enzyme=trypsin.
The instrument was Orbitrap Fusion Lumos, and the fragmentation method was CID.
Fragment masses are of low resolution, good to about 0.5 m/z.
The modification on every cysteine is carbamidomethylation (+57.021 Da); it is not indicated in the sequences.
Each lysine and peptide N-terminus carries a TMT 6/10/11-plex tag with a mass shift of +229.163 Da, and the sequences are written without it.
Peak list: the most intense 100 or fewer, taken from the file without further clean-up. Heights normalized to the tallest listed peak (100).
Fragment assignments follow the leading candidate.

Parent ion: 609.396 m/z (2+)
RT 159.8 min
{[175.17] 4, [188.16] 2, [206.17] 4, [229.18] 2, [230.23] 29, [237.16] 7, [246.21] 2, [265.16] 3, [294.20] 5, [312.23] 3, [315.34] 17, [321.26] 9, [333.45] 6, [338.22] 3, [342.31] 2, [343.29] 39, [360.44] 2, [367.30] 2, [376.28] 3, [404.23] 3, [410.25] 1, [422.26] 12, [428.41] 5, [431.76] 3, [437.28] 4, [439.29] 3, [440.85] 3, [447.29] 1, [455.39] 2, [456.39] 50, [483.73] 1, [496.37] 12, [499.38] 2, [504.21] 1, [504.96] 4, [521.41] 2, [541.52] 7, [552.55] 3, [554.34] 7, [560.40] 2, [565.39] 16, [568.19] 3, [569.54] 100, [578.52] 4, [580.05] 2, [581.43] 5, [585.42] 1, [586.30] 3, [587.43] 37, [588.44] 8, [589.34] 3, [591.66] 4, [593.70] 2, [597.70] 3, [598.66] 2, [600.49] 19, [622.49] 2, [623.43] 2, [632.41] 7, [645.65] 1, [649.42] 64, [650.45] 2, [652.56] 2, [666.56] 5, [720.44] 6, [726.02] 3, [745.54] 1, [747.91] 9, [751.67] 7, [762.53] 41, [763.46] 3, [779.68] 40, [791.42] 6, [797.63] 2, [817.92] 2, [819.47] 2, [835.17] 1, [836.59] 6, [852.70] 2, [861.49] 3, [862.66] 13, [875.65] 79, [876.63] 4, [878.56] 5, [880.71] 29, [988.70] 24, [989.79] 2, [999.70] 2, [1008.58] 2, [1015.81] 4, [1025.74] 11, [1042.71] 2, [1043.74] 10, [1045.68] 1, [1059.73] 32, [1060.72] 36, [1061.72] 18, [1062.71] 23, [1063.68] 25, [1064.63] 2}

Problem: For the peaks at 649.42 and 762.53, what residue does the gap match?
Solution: Spacing 113.11 -> leucine or isoleucine (L/I), residue mass 113.08.

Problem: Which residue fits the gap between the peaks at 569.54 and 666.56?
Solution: A gap of 97.02 fits proline (P), residue mass 97.05.

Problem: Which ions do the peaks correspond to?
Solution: 175.17 y1 +R, 338.22 y2 +Y, 439.29 y3 +T, 649.42 y5 +PI, 762.53 y6 +L, 875.65 y7 +L, 343.29 b1 +L, 456.39 b2 +L, 569.54 b3 +L, 666.56 b4 +P, 779.68 b5 +I, 880.71 b6 +T, 1043.74 b7 +Y, 321.26 y2-NH3, 422.26 y3-NH3, 632.41 y5-NH3, 862.66 b6-H2O, 1025.74 b7-H2O, 315.34 a1, 428.41 a2, 541.52 a3, 751.67 a5, 600.49 precursor-H2O^2, 650.45 y5 M+1, 763.46 y6 M+1, 876.63 y7 M+1

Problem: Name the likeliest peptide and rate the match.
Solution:
* LLLPITYR (0.99)

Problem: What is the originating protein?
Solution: Coiled-coil domain-containing protein 106 (CCDC106, Q9BWC9), residues 270 to 277.